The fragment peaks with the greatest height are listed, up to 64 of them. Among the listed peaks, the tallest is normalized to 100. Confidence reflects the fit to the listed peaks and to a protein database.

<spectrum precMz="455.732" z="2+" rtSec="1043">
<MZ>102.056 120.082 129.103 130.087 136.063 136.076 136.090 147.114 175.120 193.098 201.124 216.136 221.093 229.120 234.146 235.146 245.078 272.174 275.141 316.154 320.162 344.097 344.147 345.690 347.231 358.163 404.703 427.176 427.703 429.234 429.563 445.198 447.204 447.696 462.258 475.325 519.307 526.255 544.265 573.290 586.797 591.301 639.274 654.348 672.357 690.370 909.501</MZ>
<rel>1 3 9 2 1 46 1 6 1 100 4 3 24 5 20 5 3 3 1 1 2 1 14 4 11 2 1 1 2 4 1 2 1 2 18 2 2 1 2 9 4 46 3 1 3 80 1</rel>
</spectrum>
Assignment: GYVEDLSK
Confidence: 99%
PTMs: none
Chemical formula: C40H63N9O15
Calculated monoisotopic mass: 909.4444 Da
Explained intensity: 90%
Backbone bonds with an ion: 6 of 7
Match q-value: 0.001
Precursor neutral mass: 909.449 Da
Interpreted peaks: y1 147.114 | y2 234.146 | y3 347.231 | y4 462.258 | y5 591.301 | y6 690.370 | y6++ 345.690 | b2 221.093 | b3 320.162 | y1-H2O 129.103 | y1-NH3 130.087 | y2-H2O 216.136 | y5-H2O 573.290 | y6-H2O 672.357 | a2 193.098 | internal-LS 201.124 | internal-VE 229.120 | internal-ED 245.078 | internal-DLS 316.154 | internal-VED 344.147 | internal-EDL 358.163 | internal-EDLS 445.198 | imm(E) 102.056 | imm(Y) 136.076

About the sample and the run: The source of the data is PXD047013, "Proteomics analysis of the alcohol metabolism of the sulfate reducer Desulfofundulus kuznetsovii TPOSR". The origin of the sample is Desulfofundulus sp. TPOSR. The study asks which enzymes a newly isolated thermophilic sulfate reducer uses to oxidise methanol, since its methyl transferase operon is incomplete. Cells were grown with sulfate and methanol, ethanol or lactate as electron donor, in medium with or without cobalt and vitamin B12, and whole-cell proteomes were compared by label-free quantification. The sample: strain: TPOSR (DSM 110707); genome: GCF_011393055.1; material: cells; treatment: methanol (20 mM) as electron donor; time: mid-exponential phase. The proteins had been digested by trypsin. Note that the data were acquired on Orbitrap Exploris 480 with HCD fragmentation.